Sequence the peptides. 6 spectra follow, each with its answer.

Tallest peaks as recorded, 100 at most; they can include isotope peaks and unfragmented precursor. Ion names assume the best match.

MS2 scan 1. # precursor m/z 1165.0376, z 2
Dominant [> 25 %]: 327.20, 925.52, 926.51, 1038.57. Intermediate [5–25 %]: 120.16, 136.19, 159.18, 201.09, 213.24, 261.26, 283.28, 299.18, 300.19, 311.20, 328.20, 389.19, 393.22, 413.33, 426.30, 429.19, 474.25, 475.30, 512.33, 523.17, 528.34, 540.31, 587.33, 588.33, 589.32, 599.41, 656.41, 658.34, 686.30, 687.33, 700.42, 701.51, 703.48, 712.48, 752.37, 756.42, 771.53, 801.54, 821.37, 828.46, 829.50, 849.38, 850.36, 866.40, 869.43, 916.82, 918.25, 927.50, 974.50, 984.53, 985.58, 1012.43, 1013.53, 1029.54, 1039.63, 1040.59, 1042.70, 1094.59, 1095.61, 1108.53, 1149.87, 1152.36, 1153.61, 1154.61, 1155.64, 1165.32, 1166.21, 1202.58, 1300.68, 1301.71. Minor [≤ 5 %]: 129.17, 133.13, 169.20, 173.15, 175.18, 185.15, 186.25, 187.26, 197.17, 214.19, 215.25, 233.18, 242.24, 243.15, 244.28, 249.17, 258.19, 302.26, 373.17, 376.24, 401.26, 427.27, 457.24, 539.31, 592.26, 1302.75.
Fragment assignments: 175.18 y1, 587.33 y4, 700.42 y5, 771.53 y6, 828.46 y7, 925.52 y8, 1038.57 y9, 1153.61 y10, 1300.68 y11, 327.20 b2, 752.37 b5, 866.40 b6, 1029.54 b7, 849.38 b6-NH3, 1012.43 b7-NH3, 299.18 a2, 474.25 y3 or b3, 120.16 immonium F, 701.51 y5 M+1, 829.50 y7 M+1, 926.51 y8 M+1, 1039.63 y9 M+1, 1154.61 y10 M+1, 1301.71 y11 M+1
Peptide call: YYFYDNYFDLPGALLC[+125.0477]AR
Estimated probability: 90%
Precursor neutral mass: 2328.061 Da

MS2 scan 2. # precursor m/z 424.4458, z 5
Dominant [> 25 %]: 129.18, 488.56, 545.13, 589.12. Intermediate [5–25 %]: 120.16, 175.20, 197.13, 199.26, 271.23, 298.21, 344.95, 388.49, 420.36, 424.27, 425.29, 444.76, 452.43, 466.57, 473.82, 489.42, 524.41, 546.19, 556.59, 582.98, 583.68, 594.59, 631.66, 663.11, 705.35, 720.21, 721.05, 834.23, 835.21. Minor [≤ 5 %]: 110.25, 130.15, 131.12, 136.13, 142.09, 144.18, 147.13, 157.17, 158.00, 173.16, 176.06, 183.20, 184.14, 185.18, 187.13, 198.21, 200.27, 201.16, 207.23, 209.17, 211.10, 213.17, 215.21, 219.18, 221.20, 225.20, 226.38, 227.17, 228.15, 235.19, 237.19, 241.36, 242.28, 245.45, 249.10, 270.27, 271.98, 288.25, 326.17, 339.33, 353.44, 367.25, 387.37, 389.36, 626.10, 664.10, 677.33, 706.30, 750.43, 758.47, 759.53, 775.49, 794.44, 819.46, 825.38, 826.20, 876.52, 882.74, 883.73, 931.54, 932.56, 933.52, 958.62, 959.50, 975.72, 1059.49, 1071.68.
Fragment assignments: 175.20 y1, 271.23 y4²⁺, 775.49 y6, 388.49 y6²⁺, 488.56 y8²⁺, 545.13 y9²⁺, 594.59 y10²⁺, 663.11 y11²⁺, 720.21 y12²⁺, 834.23 y13²⁺, 556.59 y13³⁺, 882.74 y14²⁺, 589.12 y14³⁺, 631.66 y15³⁺, 227.17 b2, 452.43 b4, 794.44 b6, 931.54 b7, 466.57 b7²⁺, 524.41 y4-NH3, 758.47 y6-NH3, 199.26 a2, 120.16 immonium F
Peptide call: IIKPC[+125.0477]NHVLSLSFPIRR
Estimated probability: 90%
Precursor neutral mass: 2117.193 Da

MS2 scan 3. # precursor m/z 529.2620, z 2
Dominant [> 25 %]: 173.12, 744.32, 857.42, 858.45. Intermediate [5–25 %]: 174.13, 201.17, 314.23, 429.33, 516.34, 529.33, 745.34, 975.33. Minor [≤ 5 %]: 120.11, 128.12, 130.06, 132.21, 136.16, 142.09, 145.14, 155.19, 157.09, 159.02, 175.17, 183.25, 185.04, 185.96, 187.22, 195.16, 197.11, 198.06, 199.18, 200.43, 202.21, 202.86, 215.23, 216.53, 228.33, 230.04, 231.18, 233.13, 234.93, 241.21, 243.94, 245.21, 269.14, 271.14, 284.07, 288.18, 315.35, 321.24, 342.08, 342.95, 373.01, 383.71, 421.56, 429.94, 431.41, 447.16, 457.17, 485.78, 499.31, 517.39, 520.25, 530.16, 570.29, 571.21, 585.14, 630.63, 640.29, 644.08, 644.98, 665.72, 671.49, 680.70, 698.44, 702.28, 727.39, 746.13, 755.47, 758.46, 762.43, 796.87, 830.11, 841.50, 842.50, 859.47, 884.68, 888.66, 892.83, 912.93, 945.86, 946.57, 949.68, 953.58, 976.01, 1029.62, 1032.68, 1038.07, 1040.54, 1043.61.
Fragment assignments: 175.17 y1, 516.34 y3, 744.32 y4, 857.42 y5, 429.33 y5²⁺, 201.17 b2, 314.23 b3, 499.31 y3-NH3, 173.12 a2, 517.39 y3 M+1, 745.34 y4 M+1, 858.45 y5 M+1
Peptide call: SILC[+125.0477]C[+125.0477]LR
Estimated probability: 90%
Precursor neutral mass: 1056.509 Da

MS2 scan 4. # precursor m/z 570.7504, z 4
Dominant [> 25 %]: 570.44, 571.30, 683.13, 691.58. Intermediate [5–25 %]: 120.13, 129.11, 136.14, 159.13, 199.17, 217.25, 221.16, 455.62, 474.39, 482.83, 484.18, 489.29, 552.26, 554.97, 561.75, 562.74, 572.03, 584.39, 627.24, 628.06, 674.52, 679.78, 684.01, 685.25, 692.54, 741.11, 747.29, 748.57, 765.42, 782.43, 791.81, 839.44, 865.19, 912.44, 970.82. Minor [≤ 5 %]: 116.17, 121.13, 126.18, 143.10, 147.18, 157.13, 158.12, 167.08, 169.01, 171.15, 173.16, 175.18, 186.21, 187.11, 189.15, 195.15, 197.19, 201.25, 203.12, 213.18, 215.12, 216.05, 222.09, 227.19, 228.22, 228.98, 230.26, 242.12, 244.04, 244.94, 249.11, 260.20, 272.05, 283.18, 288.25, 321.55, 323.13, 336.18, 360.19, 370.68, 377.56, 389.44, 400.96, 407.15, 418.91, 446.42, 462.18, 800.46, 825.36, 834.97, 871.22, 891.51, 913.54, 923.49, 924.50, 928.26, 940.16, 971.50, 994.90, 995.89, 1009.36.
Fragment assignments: 175.18 y1, 482.83 y7²⁺, 627.24 y10²⁺, 691.58 y11²⁺, 741.11 y12²⁺, 865.19 y14²⁺, 221.16 b2, 336.18 b3, 552.26 b5, 800.46 b7, 157.13 y1-H2O, 158.12 y1-NH3, 203.12 b2-H2O, 1009.36 b9-H2O, 782.43 y13-H2O²⁺ or b7-H2O, 120.13 immonium F, 136.14 immonium Y
Peptide call: YGDSEFTVQSTTGHC[+125.0477]VHMR
Estimated probability: 90%
Precursor neutral mass: 2278.972 Da

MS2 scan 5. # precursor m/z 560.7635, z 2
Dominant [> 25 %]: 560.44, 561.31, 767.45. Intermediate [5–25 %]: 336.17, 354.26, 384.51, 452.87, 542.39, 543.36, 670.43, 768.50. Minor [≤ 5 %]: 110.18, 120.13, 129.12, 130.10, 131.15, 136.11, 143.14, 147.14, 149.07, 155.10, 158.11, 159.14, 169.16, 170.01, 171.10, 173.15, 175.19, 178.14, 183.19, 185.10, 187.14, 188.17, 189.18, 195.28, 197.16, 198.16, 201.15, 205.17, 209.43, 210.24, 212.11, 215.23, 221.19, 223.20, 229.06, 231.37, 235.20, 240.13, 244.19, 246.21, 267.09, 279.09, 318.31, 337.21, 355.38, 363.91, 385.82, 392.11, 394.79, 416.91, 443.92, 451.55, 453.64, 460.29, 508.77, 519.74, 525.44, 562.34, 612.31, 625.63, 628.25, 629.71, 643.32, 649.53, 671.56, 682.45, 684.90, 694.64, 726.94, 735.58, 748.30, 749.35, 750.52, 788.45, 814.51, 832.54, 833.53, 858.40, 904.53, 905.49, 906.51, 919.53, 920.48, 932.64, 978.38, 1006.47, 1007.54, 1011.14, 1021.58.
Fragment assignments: 175.19 y1, 460.29 y3, 670.43 y5, 767.45 y6, 384.51 y6²⁺, 904.53 y7, 452.87 y7²⁺, 354.26 b3, 215.23 y2-NH3, 336.17 b3-H2O, 643.32 b6-H2O, 110.18 immonium H, 355.38 b3 M+1, 671.56 y5 M+1, 768.50 y6 M+1
Peptide call: SEHPPLC[+125.0477]GR
Estimated probability: 90%
Precursor neutral mass: 1119.512 Da

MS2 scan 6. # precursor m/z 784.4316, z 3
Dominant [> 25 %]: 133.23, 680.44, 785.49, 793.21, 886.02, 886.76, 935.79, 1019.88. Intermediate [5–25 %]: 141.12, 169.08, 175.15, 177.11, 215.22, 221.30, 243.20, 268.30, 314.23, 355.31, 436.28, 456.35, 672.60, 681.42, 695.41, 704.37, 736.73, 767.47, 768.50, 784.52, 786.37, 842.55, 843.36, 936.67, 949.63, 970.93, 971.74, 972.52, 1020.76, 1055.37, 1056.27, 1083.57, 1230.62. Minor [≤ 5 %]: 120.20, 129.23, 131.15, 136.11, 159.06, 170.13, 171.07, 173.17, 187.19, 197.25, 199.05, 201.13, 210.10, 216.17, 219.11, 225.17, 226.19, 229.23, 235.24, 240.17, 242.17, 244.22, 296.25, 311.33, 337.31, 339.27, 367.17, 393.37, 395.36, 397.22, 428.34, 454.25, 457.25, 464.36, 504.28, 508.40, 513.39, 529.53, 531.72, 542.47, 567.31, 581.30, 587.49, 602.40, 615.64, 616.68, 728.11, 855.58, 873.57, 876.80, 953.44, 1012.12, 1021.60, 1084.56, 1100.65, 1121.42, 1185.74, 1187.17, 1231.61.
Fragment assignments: 175.15 y1, 456.35 y4, 855.58 y8, 1083.57 y9, 1230.62 y10, 672.60 y11²⁺, 736.73 y12²⁺, 793.21 y13²⁺, 842.55 y14²⁺, 886.02 y15²⁺, 935.79 y16²⁺, 970.93 y17²⁺, 1019.88 y18²⁺, 680.44 y18³⁺, 1055.37 y19²⁺, 243.20 b2, 314.23 b3, 581.30 b6, 767.47 b8, 225.17 b2-H2O, 296.25 b3-H2O, 464.36 b5-H2O, 215.22 a2, 120.20 immonium F, 457.25 y4 M+1, 1084.56 y9 M+1, 1231.61 y10 M+1
Peptide call: ELAPAVSVLQLFC[+125.0477]SSPKPALR
Estimated probability: 90%
Precursor neutral mass: 2350.273 Da

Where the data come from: Material from Homo sapiens was analysed. Anti-alpha-synuclein immunoprecipitation, on-bead reduction, iodoacetamide alkylation, SMART Digest trypsin at 70°C; nanoLC on 50 cm EasySpray column, 60 min gradient; Orbitrap Fusion Lumos or Q Exactive, HCD with ion trap MS2, label-free MaxQuant quantification. The proteins underwent trypsin digestion. Fragment tolerance: 0.5 m/z.